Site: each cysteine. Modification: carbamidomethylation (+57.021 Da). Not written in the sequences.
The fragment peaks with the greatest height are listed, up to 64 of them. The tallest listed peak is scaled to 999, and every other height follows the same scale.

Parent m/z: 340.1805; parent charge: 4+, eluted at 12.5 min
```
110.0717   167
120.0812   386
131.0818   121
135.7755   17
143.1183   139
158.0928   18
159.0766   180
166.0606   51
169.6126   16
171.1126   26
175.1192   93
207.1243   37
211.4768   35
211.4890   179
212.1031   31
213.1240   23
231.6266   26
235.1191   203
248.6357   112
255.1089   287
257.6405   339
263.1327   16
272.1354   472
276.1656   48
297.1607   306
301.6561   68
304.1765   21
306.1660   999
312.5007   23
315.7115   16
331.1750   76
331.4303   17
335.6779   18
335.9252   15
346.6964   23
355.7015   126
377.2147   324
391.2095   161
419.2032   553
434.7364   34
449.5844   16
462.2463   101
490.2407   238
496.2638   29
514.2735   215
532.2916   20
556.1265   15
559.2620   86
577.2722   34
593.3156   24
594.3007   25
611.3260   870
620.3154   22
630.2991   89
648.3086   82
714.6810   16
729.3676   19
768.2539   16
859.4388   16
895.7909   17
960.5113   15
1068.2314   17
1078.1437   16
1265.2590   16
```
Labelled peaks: y1 +R at 175.1192, y2 +T at 276.1656, y3 +T at 377.2147, y4 +H at 514.2735, y4++ at 257.6405, y5 +P at 611.3260, y5++ at 306.1660, y6++ +V at 355.7015, y8++ +SA at 434.7364, b2 +DR at 272.1354, b3 +F at 419.2032, b4 +A at 490.2407, b5 +S at 577.2722, b6 +A at 648.3086, y1-NH3 at 158.0928, y4-H2O at 496.2638, y4-H2O++ at 248.6357, y5-H2O at 593.3156, y5-NH3 at 594.3007, y5-H2O++ at 297.1607, y6-H2O++ at 346.6964, b2-NH3 at 255.1089, b5-H2O at 559.2620, b6-H2O at 630.2991, b7-H2O at 729.3676, a3 at 391.2095, a4 at 462.2463, a6 at 620.3154, precursor-H2O++++ at 335.6779, precursor-NH3++++ at 335.9252, int(AS-CO) at 131.0818, int(AV-CO) at 143.1183, int(AS) at 159.0766, int(AV) at 171.1126, int(PH-CO) at 207.1243, int(PH) at 235.1191, int(RF) at 304.1765, immonium H at 110.0717, immonium F at 120.0812
Best match: DRFASAVPHTTR
Assignment confidence: 0.99
Error: +2.2 ppm
Cleavages seen: 10 of 11
Protein: Protein PALS1 (PALS1, Q8N3R9)
Organism: Homo sapiens
Precursor neutral mass: 1356.693 Da
Stretches of unproven order: D1-R2

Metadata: The sample was taken from Homo sapiens. Conditions of this sample: strain: U2OS; material: cells; method: Q Exactive HF; fraction: F5. Proteins were digested with trypsin. Fragmentation: HCD.